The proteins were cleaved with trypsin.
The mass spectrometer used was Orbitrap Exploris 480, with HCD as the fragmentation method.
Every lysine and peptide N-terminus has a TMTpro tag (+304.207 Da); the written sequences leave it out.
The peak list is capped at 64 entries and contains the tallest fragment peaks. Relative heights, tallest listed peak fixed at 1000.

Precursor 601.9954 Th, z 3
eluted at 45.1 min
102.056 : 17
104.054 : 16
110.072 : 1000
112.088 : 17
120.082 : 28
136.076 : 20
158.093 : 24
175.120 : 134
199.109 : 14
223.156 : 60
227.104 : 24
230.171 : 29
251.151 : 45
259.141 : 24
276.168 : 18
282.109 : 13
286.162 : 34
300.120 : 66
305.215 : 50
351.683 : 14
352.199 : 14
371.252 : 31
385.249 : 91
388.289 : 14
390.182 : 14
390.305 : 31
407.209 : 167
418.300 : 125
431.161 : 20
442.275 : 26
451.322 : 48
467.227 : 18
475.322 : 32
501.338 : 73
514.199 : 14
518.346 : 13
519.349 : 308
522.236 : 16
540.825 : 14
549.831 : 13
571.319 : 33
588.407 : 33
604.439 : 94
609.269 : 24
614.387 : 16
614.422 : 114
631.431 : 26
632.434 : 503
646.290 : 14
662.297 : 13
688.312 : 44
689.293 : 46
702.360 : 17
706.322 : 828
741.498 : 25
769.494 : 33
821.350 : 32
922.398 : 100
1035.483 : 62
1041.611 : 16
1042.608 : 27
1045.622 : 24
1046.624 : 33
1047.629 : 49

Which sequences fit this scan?
ITLHITDPSDMTR (prob. 99%)

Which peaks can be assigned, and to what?
| m/z | ion |
|---|---|
| 104.054 | imm M |
| 110.072 | imm H |
| 112.088 | imm R-NH3 |
| 158.093 | y1-NH3+ |
| 175.120 | y1+ |
| 223.156 | LH-CO internal |
| 251.151 | LH internal |
| 259.141 | y2-NH3+ |
| 276.168 | y2+ |
| 282.109 | DPS-H2O internal |
| 300.120 | DPS internal |
| 305.215 | cleaved tag |
| 352.199 | TLH internal |
| 385.249 | b4++ |
| 390.182 | y3-NH3+ |
| 390.305 | a1+ |
| 407.209 | y3+ |
| 418.300 | b1+ |
| 431.161 | PSDM internal |
| 467.227 | HITD internal |
| 501.338 | b2-H2O+ |
| 519.349 | b2+ |
| 522.236 | y4+ |
| 540.825 | b7-H2O++ |
| 549.831 | b7++ |
| 604.439 | a3+ |
| 609.269 | y5+ |
| 614.422 | b3-H2O+ |
| 632.434 | b3+ |
| 688.312 | y6-H2O+ |
| 689.293 | y6-NH3+ |
| 706.322 | y6+ |
| 741.498 | a4+ |
| 769.494 | b4+ |
| 821.350 | y7+ |
| 922.398 | y8+ |
| 1035.483 | y9+ |

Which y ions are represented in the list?
y1, y2, y3, y4, y5, y6, y7, y8 and y9.